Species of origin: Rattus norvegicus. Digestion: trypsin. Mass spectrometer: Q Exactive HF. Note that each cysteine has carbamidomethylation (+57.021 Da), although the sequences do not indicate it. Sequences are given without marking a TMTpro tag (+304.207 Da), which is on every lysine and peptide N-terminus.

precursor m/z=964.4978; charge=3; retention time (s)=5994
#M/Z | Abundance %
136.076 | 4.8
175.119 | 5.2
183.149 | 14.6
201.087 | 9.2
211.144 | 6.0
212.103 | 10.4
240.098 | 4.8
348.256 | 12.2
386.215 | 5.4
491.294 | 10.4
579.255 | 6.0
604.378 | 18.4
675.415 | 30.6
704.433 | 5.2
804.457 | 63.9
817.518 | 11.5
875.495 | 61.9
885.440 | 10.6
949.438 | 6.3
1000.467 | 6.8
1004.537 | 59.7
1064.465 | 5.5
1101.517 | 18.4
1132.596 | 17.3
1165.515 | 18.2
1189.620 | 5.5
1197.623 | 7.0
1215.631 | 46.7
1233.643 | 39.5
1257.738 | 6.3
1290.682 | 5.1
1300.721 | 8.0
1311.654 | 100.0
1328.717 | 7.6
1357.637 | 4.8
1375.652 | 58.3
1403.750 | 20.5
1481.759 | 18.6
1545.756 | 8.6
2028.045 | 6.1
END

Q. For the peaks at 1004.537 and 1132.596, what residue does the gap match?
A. The observed gap, 128.059, agrees with the residue mass of glutamine (Q), 128.059.

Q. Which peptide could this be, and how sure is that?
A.
#1 WLAEAEQTLGLPITDEQIQEM[Oxidation]R: 99%

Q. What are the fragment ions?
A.
ion	m/z
y1	175.119
LP-CO internal	183.149
AE internal	201.087
LP internal	211.144
b1	491.294
y4	579.255
b2	604.378
b3	675.415
b4	804.457
b5	875.495
y7-CH4SO	885.440
y7	949.438
y8-CH4SO	1000.467
b6	1004.537
y8	1064.465
y9-CH4SO	1101.517
b7	1132.596
y9	1165.515
b8-H2O	1215.631
b8	1233.643
y11-CH4SO	1311.654
b9-H2O	1328.717
y11-H2O	1357.637
y11	1375.652
b10	1403.750
y13-CH4SO	1481.759
y13	1545.756